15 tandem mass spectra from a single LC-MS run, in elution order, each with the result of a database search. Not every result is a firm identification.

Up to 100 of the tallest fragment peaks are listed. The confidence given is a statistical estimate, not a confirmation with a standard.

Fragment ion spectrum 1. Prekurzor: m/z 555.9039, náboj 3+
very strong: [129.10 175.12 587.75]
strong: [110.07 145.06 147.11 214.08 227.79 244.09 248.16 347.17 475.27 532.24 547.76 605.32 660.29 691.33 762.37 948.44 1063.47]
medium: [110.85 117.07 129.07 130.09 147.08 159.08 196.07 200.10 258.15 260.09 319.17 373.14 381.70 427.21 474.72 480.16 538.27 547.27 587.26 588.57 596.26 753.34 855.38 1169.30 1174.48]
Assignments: 175.12 [y1]; 347.17 [y3]; 475.27 [y4]; 691.33 [y6]; 762.37 [y7]; 381.70 [y7^2+]; 948.44 [y9]; 474.72 [y9^2+]; 1063.47 [y10]; 532.24 [y10^2+]; 596.26 [y11^2+]; 660.29 [y13^2+]; 145.06 [b2]; 1174.48 [y11-17]; 587.26 [y11-18^2+]; 587.75 [y11-17^2+]; 214.08 [b3-18]; 117.07 [a2]; 129.07 [internal-GA]; 159.08 [internal-AS]; 200.10 [internal-AQ]; 244.09 [internal-QD]; 260.09 [internal-SN[Deamidated]G]; 373.14 [internal-DGEA]
ID: GSSN[Deamidated]GAQDGEASEKGDR
Estimated confidence: 0.85
Competing matches: something unlisted (0.15)
Chemical formula: C62H100N22O32; Error: +1.5 ppm; From protein: RNA N(6)-adenosine-methyltransferase METTL16 (Mettl16, Q9CQG2)

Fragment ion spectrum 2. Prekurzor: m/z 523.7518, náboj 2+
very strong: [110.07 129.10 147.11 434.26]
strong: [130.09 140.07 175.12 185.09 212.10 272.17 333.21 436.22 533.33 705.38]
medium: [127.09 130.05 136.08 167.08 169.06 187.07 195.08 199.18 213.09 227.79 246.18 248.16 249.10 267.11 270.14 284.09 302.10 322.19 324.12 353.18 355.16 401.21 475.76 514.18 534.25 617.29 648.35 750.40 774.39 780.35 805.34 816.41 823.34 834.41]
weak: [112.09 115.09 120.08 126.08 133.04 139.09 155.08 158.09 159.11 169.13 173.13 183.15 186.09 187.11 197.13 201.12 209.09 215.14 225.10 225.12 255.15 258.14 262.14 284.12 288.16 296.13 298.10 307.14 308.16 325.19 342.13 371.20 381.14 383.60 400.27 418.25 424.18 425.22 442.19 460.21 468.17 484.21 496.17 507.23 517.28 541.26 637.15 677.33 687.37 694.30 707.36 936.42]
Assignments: 147.11 [y1]; 246.18 [y2]; 333.21 [y3]; 434.26 [y4]; 533.33 [y5]; 648.35 [y6]; 705.38 [y7]; 834.41 [y8]; 213.09 [b2]; 342.13 [b3]; 514.18 [b5]; 129.10 [y1-18]; 130.09 [y1-17]; 687.37 [y7-18]; 816.41 [y8-18]; 195.08 [b2-18]; 324.12 [b3-18]; 381.14 [b4-18]; 496.17 [b5-18]; 185.09 [a2]; 270.14 [internal-VTS-18]; 284.09 [internal-EGD-18]; 288.16 [internal-VTS]; 302.10 [internal-EGD]
ID: ET[Dehydrated]EGDVTSVK
Estimated confidence: 0.55
Competing matches: E[Dehydrated]TEGDVTSVK (0.30)
Too few site-determining ions to place the modification firmly.

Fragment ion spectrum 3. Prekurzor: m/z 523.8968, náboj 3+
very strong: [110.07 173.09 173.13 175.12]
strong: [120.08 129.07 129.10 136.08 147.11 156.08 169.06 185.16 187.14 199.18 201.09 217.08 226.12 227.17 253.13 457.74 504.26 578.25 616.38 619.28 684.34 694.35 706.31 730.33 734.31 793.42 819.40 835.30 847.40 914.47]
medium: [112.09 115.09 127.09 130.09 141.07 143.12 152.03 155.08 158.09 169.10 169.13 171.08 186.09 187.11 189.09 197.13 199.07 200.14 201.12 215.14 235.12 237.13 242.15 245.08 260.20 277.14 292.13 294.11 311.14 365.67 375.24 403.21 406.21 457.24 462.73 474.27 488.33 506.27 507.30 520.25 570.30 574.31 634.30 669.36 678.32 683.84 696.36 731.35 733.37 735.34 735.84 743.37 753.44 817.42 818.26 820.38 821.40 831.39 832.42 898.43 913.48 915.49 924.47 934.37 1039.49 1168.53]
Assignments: 156.08 [y1]; 253.13 [y2]; 694.35 [y6]; 793.42 [y7]; 924.47 [y8]; 462.73 [y8^2+]; 1039.49 [y9]; 520.25 [y9^2+]; 1168.53 [y10]; 186.09 [b2]; 235.12 [y2-18]; 169.06 [b2-17]; 158.09 [a2]; 110.07 [imm H]; 112.09 [imm R-17]
ID: GQSEEDMVGRPMPH
Estimated confidence: 0.90
Chemical formula: C63H100N20O23S2; Error: -1.6 ppm; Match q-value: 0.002; From protein: Xanthine dehydrogenase/oxidase (Xdh, Q00519)

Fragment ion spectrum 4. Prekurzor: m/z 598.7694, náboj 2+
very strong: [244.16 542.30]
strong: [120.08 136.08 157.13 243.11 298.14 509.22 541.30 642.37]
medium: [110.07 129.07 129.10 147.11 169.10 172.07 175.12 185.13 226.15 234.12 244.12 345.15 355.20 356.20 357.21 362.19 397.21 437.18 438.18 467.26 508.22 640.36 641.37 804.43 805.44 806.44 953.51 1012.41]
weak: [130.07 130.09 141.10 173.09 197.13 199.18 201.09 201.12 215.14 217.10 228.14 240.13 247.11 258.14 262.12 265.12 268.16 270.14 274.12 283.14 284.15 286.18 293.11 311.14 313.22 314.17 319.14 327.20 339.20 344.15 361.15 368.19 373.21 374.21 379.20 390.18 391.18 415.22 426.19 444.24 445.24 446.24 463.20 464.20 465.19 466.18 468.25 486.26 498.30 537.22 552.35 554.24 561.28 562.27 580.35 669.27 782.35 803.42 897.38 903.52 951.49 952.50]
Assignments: 147.11 [y1]; 554.24 [y4]; 669.27 [y5]; 782.35 [y6]; 897.38 [y7]; 1012.41 [y8]; 185.13 [b2]; 129.10 [y1-18]; 130.09 [y1-17]; 258.14 [y2-18]; 537.22 [y4-17]; 157.13 [a2]; 136.08 [imm Y]
ID: ALDDLDDYEK
Estimated confidence: 0.90
Chemical formula: C51H77N11O22; Error: -0.2 ppm; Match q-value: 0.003; From protein: Tubulin--tyrosine ligase-like protein 12 (Ttll12, Q3UDE2)

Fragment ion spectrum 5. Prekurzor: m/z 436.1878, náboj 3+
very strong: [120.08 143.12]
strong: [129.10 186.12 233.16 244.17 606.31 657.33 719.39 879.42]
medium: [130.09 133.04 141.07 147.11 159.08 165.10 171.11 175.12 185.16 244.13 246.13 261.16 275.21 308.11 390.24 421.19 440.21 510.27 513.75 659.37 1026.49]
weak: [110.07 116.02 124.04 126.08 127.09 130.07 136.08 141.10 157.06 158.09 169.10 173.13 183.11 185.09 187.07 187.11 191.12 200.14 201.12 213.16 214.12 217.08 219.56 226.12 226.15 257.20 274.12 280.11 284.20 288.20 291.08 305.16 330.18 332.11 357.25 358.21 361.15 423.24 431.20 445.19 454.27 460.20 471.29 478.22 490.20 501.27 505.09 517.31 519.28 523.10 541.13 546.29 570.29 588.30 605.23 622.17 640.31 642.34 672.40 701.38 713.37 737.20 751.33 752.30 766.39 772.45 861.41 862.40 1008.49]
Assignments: 147.11 [y1]; 244.17 [y2]; 357.25 [y3]; 471.29 [y4]; 187.07 [b2]; 523.10 [b5]; 622.17 [b6]; 737.20 [b7]; 129.10 [y1-18]; 130.09 [y1-17]; 226.15 [y2-18]; 454.27 [y4-17]; 159.08 [a2]
ID: GEGPEVDVNLPK + an iron(III) ion in place of three protons (+52.911 Da) (site open)
Estimated confidence: 0.40
Competing matches: something unlisted (0.60)

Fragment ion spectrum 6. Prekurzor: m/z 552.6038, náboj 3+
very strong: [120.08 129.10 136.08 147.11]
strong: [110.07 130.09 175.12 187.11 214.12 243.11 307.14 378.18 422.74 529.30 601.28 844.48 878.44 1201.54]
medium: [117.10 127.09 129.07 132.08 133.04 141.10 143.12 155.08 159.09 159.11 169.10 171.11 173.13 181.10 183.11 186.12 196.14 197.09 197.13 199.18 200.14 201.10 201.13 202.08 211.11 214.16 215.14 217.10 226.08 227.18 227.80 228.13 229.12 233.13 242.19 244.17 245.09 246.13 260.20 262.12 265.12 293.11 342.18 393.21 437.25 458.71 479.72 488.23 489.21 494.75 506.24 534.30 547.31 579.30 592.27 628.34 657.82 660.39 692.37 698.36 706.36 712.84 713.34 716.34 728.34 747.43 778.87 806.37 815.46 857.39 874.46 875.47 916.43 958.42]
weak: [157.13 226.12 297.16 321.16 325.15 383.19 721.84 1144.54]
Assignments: 147.11 [y1]; 307.14 [y2]; 378.18 [y3]; 506.24 [y4]; 706.36 [y6]; 857.39 [y7]; 958.42 [y8]; 479.72 [y8^2+]; 1144.54 [y10]; 1201.54 [y11]; 601.28 [y11^2+]; 657.82 [y12^2+]; 721.84 [y13^2+]; 778.87 [y14^2+]; 214.12 [b2]; 342.18 [b3]; 129.10 [y1-18]; 130.09 [y1-17]; 489.21 [y4-17]; 592.27 [y11-18^2+]; 712.84 [y13-18^2+]; 713.34 [y13-17^2+]; 197.09 [b2-17]; 325.15 [b3-17]; 437.25 [b4-18]; 186.12 [a2]; 133.04 [imm C(cam)]
ID: VNQIGSVTESLQAC[Carbamidomethyl]K with a sodium ion in place of a proton (+21.982 Da); the site is not settled
Estimated confidence: 0.45
Competing matches: VNQIGSVTESIQAC[Carbamidomethyl]K with a sodium ion in place of a proton (+21.982 Da) (unlocalised) (0.45)
Leucine and isoleucine cannot be told apart here.

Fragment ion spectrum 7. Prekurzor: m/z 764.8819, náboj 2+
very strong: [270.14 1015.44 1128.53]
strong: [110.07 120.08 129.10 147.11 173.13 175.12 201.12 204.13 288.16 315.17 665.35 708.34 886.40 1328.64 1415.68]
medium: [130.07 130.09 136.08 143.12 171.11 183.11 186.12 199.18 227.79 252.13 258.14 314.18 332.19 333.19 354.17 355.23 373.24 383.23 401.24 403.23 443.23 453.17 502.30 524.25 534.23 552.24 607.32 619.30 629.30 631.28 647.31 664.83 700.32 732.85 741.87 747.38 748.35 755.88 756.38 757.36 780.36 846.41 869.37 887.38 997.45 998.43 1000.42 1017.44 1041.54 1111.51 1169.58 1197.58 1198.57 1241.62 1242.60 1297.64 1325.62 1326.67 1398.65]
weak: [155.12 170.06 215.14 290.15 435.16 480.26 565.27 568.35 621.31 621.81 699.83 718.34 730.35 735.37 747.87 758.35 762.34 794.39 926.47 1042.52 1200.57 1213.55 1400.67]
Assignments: 147.11 [y1]; 204.13 [y2]; 332.19 [y3]; 607.32 [y5]; 735.37 [y6]; 1015.44 [y8]; 1128.53 [y9]; 1241.62 [y10]; 621.31 [y10^2+]; 1328.64 [y11]; 664.83 [y11^2+]; 1415.68 [y12]; 708.34 [y12^2+]; 201.12 [b2]; 288.16 [b3]; 401.24 [b4]; 665.35 [b6]; 794.39 [b7]; 1197.58 [b10]; 1325.62 [b11]; 129.10 [y1-18]; 130.09 [y1-17]; 186.12 [y2-18]; 315.17 [y3-17]; 443.23 [y4-17]; 718.34 [y6-17]; 846.41 [y7-18]; 997.45 [y8-18]; 998.43 [y8-17]; 1111.51 [y9-17]; 1398.65 [y12-17]; 699.83 [y12-17^2+]; 183.11 [b2-18]; 270.14 [b3-18]; 383.23 [b4-18]; 173.13 [a2]; 373.24 [a4]; 1169.58 [a10]; 1297.64 [a11]; 755.88 [precursor-18^2+]; 756.38 [precursor-17^2+]; 120.08 [imm F]
ID: ISSLLEEQFQQGK with a sodium ion in place of a proton (+21.982 Da); the site is not settled
Estimated confidence: 0.90
From protein: Small ribosomal subunit protein eS8 (Rps8, P62242)

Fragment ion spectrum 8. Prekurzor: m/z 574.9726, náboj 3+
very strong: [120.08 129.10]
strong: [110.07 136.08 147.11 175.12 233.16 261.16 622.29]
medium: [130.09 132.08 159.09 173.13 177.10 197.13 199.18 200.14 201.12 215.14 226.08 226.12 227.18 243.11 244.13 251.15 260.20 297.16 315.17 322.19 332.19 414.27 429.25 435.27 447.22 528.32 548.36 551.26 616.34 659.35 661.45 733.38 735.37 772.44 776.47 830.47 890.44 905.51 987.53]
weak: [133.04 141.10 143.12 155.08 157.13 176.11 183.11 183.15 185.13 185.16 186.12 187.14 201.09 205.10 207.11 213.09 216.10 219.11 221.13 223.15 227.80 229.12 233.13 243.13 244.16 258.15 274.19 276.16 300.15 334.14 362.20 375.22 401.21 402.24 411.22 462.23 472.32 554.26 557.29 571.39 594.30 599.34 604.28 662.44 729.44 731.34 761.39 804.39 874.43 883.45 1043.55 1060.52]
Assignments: 147.11 [y1]; 260.20 [y2]; 414.27 [y4]; 528.32 [y5]; 659.35 [y6]; 772.44 [y7]; 987.53 [y9]; 251.15 [b2]; 551.26 [b5]; 622.29 [b6]; 735.37 [b7]; 129.10 [y1-18]; 130.09 [y1-17]; 604.28 [b6-18]; 804.39 [b8-18]; 223.15 [a2]; 594.30 [a6]; 300.15 [internal-DAL]; 110.07 [imm H]
ID: HLQGDALSQLMNGPIK with an M+1 precursor
Estimated confidence: 0.99
Chemical formula: C74H124N22O23S; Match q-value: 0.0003; From protein: Retinoid-inducible serine carboxypeptidase (Scpep1, Q920A5)

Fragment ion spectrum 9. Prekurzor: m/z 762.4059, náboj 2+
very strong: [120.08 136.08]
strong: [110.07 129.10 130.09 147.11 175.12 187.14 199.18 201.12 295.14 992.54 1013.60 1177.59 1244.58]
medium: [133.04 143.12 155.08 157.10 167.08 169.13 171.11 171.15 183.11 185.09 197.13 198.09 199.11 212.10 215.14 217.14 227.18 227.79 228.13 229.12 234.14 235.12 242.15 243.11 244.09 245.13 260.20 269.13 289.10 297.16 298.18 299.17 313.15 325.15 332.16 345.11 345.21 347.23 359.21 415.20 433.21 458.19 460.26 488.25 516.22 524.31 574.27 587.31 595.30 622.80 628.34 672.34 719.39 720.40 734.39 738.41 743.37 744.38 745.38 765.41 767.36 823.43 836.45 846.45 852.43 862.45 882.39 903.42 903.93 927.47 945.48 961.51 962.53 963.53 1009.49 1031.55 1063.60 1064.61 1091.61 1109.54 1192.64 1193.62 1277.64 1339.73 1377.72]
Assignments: 147.11 [y1]; 234.14 [y2]; 347.23 [y3]; 765.41 [y7]; 836.45 [y8]; 992.54 [y10]; 1091.61 [y11]; 1192.64 [y12]; 1339.73 [y13]; 185.09 [b2]; 332.16 [b3]; 433.21 [b4]; 1177.59 [b12]; 129.10 [y1-18]; 130.09 [y1-17]; 167.08 [b2-18]; 415.20 [b4-18]; 157.10 [a2]; 228.13 [internal-GVA]; 242.15 [internal-VAA]; 299.17 [internal-GVAA]; 120.08 [imm F]
ID: SPFTVGVAAPLDLSK plus a sodium ion in place of a proton (+21.982 Da), site not determined
Estimated confidence: 0.90
From protein: Filamin-B (Flnb, Q80X90)

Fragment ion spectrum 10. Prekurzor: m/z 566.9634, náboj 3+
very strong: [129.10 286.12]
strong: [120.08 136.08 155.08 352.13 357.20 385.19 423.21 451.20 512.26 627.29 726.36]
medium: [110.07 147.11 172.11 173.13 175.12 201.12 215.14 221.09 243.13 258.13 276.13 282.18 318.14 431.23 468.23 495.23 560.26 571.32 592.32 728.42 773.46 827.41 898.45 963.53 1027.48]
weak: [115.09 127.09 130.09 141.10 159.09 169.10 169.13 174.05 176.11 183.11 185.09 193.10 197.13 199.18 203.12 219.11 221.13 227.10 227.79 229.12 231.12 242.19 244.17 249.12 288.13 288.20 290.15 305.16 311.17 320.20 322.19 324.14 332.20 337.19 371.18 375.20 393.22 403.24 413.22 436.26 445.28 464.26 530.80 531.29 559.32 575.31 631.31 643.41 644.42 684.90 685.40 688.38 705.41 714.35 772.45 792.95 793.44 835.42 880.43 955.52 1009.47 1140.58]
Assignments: 175.12 [y1]; 322.19 [y2]; 512.26 [y3]; 627.29 [y4]; 726.36 [y5]; 827.41 [y6]; 898.45 [y7]; 1027.48 [y8]; 1140.58 [y9]; 242.19 [b2]; 559.32 [b5]; 305.16 [y2-17]; 495.23 [y3-17]; 880.43 [y7-18]; 1009.47 [y8-18]; 955.52 [b9-18]; 318.14 [internal-PGY]; 431.23 [internal-PGYL]; 631.31 [internal-PGYLEA]; 120.08 [imm F]; 136.08 [imm Y]; 159.09 [imm W]
ID: LKPGYLEATVDW[Trp->Kynurenin]FR
Estimated confidence: 0.90
Chemical formula: C80H119N19O22; Error: -5.5 ppm; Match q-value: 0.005; From protein: Inorganic pyrophosphatase (Ppa1, Q9D819)

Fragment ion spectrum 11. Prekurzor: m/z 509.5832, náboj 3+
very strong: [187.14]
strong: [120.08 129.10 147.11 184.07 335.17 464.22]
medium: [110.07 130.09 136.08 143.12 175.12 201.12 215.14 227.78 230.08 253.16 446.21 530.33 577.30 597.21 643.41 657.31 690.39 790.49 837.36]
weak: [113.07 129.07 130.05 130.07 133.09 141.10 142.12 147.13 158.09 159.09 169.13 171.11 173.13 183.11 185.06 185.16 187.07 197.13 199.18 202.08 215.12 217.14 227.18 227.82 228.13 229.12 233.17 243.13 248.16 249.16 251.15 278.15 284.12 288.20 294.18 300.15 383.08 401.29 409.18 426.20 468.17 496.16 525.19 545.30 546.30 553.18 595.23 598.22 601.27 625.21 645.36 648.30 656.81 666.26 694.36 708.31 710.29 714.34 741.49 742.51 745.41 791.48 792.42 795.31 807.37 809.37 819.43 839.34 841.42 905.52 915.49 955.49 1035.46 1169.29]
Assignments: 147.11 [y1]; 278.15 [y2]; 335.17 [y3]; 464.22 [y4]; 577.30 [y5]; 819.43 [y7]; 656.81 [y11^2+]; 215.14 [b2]; 595.23 [b5]; 708.31 [b6]; 837.36 [b7]; 129.10 [y1-18]; 130.09 [y1-17]; 446.21 [y4-18]; 915.49 [y8-17]; 197.13 [b2-18]; 426.20 [b4-18]; 187.14 [a2]; 300.15 [internal-IEG]; 657.31 [y11^2+ isotope]
ID: TLNDELEIIEGMK and a sodium ion in place of a proton (+21.982 Da), position not fixed by the fragments
Estimated confidence: 0.90
From protein: 60 kDa heat shock protein, mitochondrial (Hspd1, P63038)

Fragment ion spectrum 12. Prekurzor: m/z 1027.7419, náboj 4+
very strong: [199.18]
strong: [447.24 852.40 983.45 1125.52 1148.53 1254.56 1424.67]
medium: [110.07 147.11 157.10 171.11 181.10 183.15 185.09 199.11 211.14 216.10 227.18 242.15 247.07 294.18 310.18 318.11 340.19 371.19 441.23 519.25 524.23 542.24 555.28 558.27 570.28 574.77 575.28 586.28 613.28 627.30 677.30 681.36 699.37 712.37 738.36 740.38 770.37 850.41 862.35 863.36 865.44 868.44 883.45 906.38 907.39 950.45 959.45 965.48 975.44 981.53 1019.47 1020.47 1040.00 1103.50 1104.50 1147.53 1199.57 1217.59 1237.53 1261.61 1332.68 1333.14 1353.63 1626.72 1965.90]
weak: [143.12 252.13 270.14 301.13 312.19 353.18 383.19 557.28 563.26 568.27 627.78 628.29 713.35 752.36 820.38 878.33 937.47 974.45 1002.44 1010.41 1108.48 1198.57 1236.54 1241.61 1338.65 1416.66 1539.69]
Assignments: 147.11 [y1]; 310.18 [y2]; 447.24 [y3]; 738.36 [y5]; 852.40 [y6]; 965.48 [y7]; 1125.52 [y8]; 563.26 [y8^2+]; 1254.56 [y9]; 627.78 [y9^2+]; 1353.63 [y10]; 1424.67 [y11]; 1539.69 [y12]; 1626.72 [y13]; 1965.90 [y16]; 983.45 [y16^2+]; 1040.00 [y17^2+]; 227.18 [b2]; 906.38 [b8]; 1019.47 [b9]; 1147.53 [b10]; 557.28 [y4-18]; 558.27 [y4-17]; 1108.48 [y8-17]; 1236.54 [y9-18]; 1237.53 [y9-17]; 974.45 [y16-18^2+]; 199.18 [a2]; 143.12 [internal-GL-28]; 157.10 [internal-PS-28]; 171.11 [internal-GL]; 181.10 [internal-PT-18]; 183.15 [internal-IP-28]; 185.09 [internal-PS]; 199.11 [internal-PT]; 211.14 [internal-IP]; 216.10 [internal-SQ]; 242.15 [internal-LQ]; 252.13 [internal-PTA-18]; 270.14 [internal-PTA]; 294.18 [internal-IPT-18]; 301.13 [internal-HY]; 312.19 [internal-IPT]; 340.19 [internal-PLE]; 371.19 [internal-PTAT]; 383.19 [internal-PSPT]; 519.25 [internal-LNYQ]; 542.24 [internal-PLESD]; 555.28 [internal-PSPTAT]; 586.28 [internal-PTATSQ]; 613.28 [internal-PLESDA]; 110.07 [imm H]; 907.39 [b8 isotope]
ID: IIPTLEEGLQLPSPTATSQLPLESDAVEC[Carbamidomethyl]LNYQHYK plus an iron(III) ion in place of three protons (+52.911 Da), site not determined
Estimated confidence: 0.90
From protein: Heterogeneous nuclear ribonucleoprotein K (Hnrnpk, P61979)

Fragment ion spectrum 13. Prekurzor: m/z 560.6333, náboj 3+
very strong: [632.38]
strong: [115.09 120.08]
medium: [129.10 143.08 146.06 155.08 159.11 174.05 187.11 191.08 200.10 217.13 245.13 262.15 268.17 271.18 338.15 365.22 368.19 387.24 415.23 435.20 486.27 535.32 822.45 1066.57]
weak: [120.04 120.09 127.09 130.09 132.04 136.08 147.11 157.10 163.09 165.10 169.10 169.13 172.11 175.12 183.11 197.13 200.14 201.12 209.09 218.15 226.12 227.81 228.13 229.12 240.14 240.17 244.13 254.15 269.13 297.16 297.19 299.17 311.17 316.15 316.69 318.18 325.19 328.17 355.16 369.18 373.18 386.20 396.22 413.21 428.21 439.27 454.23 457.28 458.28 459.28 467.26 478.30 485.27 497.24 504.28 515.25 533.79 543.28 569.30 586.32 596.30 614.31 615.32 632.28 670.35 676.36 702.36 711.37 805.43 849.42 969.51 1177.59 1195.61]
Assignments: 147.11 [y1]; 218.15 [y2]; 365.22 [y3]; 183.11 [y3^2+]; 478.30 [y4]; 535.32 [y5]; 268.17 [y5^2+]; 632.38 [y6]; 316.69 [y6^2+]; 822.45 [y7]; 969.51 [y8]; 1066.57 [y9]; 533.79 [y9^2+]; 1195.61 [y10]; 143.08 [b2]; 200.10 [b3]; 299.17 [b4]; 386.20 [b5]; 485.27 [b6]; 614.31 [b7]; 711.37 [b8]; 129.10 [y1-18]; 130.09 [y1-17]; 200.14 [y2-18]; 201.12 [y2-17]; 805.43 [y7-17]; 1177.59 [y10-18]; 368.19 [b5-18]; 467.26 [b6-18]; 596.30 [b7-18]; 115.09 [a2]; 172.11 [a3]; 271.18 [a4]; 457.28 [a6]; 586.32 [a7]; 127.09 [internal-PG-28]; 155.08 [internal-PG]; 157.10 [internal-GV]; 159.11 [internal-VS-28]; 169.10 [internal-VS-18]; 187.11 [internal-VS]; 217.13 [internal-PF-28]; 226.12 [internal-GVS-18]; 228.13 [internal-AGV]; 229.12 [internal-VE]; 244.13 [internal-GVS]; 245.13 [internal-PF]; 318.18 [internal-GLF]; 338.15 [internal-FW[Trp->Kynurenin]]; 413.21 [internal-SVEP]; 415.23 [internal-PGLF]; 435.20 [internal-PFW[Trp->Kynurenin]]; 486.27 [internal-PGLFA]; 702.36 [internal-PFW[Trp->Kynurenin]PGL]; 120.08 [imm F]
ID: AAGVSVEPFW[Trp->Kynurenin]PGLFAK
Estimated confidence: 0.90
Chemical formula: C81H118N18O21; Error: +3.7 ppm; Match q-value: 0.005; From protein: Large ribosomal subunit protein P1 (Rplp1, P47955)

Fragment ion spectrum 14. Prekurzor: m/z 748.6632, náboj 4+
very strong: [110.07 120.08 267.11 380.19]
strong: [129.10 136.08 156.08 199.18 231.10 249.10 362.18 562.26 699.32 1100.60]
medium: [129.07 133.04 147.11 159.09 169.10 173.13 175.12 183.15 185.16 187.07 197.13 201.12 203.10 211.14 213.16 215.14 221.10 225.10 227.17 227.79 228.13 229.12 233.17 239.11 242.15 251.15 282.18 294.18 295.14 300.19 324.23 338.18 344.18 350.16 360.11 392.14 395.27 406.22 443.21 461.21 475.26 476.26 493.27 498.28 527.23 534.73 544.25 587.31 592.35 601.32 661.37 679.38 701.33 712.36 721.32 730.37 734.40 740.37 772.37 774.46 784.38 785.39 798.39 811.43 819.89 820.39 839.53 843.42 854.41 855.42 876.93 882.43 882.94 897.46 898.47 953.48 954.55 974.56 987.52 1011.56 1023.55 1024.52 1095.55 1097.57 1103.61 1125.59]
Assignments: 156.08 [y1]; 461.21 [y4]; 562.26 [y5]; 699.32 [y6]; 350.16 [y6^2+]; 798.39 [y7]; 897.46 [y8]; 1097.57 [y10]; 1100.60 [y20^2+]; 267.11 [b2]; 380.19 [b3]; 493.27 [b4]; 592.35 [b5]; 679.38 [b6]; 661.37 [b18^3+]; 544.25 [y5-18]; 249.10 [b2-18]; 362.18 [b3-18]; 475.26 [b4-18]; 239.11 [a2]; 282.18 [internal-LVS-18]; 300.19 [internal-LVS]; 324.23 [internal-IPL]; 338.18 [internal-ISH]; 443.21 [internal-LEAE]; 110.07 [imm H]; 136.08 [imm Y]
ID: EHLLVSIPLLISHLEAESIVVHTYAAH
Estimated confidence: 0.99
Chemical formula: C138H219N35O39; Error: +0.3 ppm; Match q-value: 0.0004; From protein: Exportin-2 (Cse1l, Q9ERK4)

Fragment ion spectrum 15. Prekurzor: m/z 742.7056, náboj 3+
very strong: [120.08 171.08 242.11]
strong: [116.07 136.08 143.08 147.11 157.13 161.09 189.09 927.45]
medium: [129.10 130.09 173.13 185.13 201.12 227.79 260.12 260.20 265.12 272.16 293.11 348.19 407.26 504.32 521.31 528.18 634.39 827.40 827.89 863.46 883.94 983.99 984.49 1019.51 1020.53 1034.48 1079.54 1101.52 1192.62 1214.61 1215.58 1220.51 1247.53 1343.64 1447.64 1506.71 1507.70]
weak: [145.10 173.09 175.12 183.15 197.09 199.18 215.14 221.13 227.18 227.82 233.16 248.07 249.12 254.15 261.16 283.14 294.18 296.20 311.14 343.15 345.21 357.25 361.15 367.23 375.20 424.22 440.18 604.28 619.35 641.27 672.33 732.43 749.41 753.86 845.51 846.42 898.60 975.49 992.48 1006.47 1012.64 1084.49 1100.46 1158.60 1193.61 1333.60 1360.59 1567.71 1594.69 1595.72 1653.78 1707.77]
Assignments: 147.11 [y1]; 260.20 [y2]; 407.26 [y3]; 521.31 [y4]; 261.16 [y4^2+]; 634.39 [y5]; 749.41 [y6]; 863.46 [y7]; 1101.52 [y9]; 1214.61 [y10]; 1343.64 [y11]; 672.33 [y11^2+]; 1506.71 [y12]; 753.86 [y12^2+]; 1653.78 [y13]; 827.40 [y13^2+]; 883.94 [y14^2+]; 927.45 [y15^2+]; 983.99 [y16^2+]; 1019.51 [y17^2+]; 189.09 [b2]; 260.12 [b3]; 129.10 [y1-18]; 130.09 [y1-17]; 1084.49 [y9-17]; 171.08 [b2-18]; 242.11 [b3-18]; 161.09 [a2]; 145.10 [internal-TA-28]; 157.13 [internal-AI-28]; 173.09 [internal-TA]; 173.13 [internal-IS-28]; 185.13 [internal-AI]; 201.12 [internal-IS]; 265.12 [internal-YE-28]; 272.16 [internal-AIS]; 283.14 [internal-FY-28]; 293.11 [internal-YE]; 311.14 [internal-FY]; 348.19 [internal-SLF]; 375.20 [internal-LNF]; 424.22 [internal-LFY]; 440.18 [internal-FYE]; 120.08 [imm F]; 136.08 [imm Y]; 984.49 [y16^2+ isotope]; 1507.70 [y12 isotope]
ID: STAISLFYELSENDLNFIK with a sodium ion in place of a proton (+21.982 Da); the site is not settled
Estimated confidence: 0.90
From protein: Elongation factor 2 (Eef2, P58252)

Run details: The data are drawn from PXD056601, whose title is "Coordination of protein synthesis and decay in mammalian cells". The origin of the sample is Mus musculus. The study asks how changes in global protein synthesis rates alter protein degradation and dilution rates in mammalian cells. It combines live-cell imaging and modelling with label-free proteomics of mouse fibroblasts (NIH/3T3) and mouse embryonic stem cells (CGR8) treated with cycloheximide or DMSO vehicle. enzyme=trypsin. Acquisition: HCD on Orbitrap Exploris 480.